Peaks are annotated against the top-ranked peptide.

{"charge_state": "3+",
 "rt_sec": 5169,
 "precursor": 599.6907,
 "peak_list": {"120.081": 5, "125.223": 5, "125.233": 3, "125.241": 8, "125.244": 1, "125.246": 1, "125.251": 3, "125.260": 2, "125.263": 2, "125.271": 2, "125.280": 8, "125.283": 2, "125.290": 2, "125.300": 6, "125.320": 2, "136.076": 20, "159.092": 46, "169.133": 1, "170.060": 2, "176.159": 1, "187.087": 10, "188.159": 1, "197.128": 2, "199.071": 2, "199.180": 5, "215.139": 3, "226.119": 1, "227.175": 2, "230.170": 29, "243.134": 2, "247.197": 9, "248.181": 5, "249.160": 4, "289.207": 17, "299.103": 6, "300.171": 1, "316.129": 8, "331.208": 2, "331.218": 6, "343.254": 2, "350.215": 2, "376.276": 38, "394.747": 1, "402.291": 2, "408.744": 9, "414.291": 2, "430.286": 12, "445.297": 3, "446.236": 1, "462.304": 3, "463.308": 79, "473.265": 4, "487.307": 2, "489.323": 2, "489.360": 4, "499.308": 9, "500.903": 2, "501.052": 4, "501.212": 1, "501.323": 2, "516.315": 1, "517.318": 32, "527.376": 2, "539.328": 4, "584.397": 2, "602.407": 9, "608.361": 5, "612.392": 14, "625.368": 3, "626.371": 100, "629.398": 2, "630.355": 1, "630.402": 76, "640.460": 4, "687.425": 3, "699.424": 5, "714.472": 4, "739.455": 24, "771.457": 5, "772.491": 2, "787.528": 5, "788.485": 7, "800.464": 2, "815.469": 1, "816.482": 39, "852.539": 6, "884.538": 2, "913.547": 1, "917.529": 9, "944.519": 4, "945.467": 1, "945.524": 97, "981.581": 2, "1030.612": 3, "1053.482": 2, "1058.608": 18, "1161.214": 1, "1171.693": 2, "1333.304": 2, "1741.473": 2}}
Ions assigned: {"y1 +K[+229.1629]": 376.28, "y2 +S": 463.31, "y3 +Y": 626.37, "y4 +L": 739.46, "y5 +L": 852.54, "y6 +E": 981.58, "b1 +[+229.1629]-T": 331.22, "b2 +V": 430.29, "b3 +S": 517.32, "b4 +L": 630.40, "b5 +W": 816.48, "b6 +E": 945.52, "b7 +L": 1058.61, "b8 +L": 1171.69, "y2-H2O": 445.30, "y3-H2O": 608.36, "b3-H2O": 499.31, "b4-H2O": 612.39, "a2": 402.29, "a3": 489.32, "a4": 602.41, "a5": 788.49, "a6": 917.53, "a7": 1030.61, "internal LL-CO": 199.18, "internal EL-CO": 215.14, "internal LL": 227.18, "internal EL": 243.13, "internal LW": 300.17, "internal WE": 316.13, "imm(Y)": 136.08, "imm(W)": 159.09, "whole tag": 230.17}
Proposed sequence: [+229.1629]-TVSLWELLYSK[+229.1629]
Match confidence: 99%
Other candidates: none
Modifications: a TMT 6/10/11-plex tag on the N-terminus and a TMT 6/10/11-plex tag on K11
Chemical formula: C80[13C]8H139N15[15N]2O22
Theoretical neutral mass: 1796.0490 Da
Mass error: +0.7 ppm
Intensity explained: 76%
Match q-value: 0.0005
Neutral mass: 1796.050 Da
Order not fixed by the main ion series: none

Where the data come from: Material from Gadus morhua was analysed. Recorded for this sample: material: liver. Cleavage enzyme: trypsin. Instrument: Q Exactive, HCD.